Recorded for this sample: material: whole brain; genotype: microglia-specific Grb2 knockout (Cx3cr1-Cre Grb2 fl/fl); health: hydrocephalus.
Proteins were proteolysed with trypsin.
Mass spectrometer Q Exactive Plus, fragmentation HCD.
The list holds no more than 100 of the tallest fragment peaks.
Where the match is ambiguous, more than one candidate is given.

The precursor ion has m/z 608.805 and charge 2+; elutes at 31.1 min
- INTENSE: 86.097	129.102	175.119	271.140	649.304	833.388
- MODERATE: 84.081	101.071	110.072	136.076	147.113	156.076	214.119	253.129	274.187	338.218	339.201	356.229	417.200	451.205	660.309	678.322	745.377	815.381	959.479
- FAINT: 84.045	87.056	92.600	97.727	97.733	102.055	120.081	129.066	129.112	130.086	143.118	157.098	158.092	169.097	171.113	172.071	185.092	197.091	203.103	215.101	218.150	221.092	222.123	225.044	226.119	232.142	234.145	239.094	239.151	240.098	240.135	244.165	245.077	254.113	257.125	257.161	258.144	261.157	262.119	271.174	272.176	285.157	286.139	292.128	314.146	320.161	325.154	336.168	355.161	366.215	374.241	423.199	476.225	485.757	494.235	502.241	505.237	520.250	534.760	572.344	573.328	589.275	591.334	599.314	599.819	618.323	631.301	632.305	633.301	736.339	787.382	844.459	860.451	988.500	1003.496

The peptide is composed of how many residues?
Residues: 12.

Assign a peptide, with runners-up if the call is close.
1) VNGLPSPTHSAH - 99%

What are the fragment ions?
86.097,L/I immonium
87.056,N immonium
110.072,H immonium
143.118,internal GL-28
156.076,y1
157.098,internal PS-28
171.113,internal GL
172.071,internal NG
185.092,internal PS
197.091,b2-17
214.119,b2
253.129,b3-18
254.113,b3-17
271.140,b3
285.157,internal NGL
286.139,internal SPT
314.146,y3
325.154,y6^2+
336.168,internal PTH
366.215,b4-18
417.200,y8^2+
423.199,internal SPTH
451.205,y4
494.235,internal PTHSA
520.250,internal PSPTH
631.301,y6-18
649.304,y6
736.339,y7
815.381,y8-18
833.388,y8
1003.496,y10

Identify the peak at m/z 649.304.
m/z 649.304 is y6: the last 6 residues (PTHSAH), charge 1+.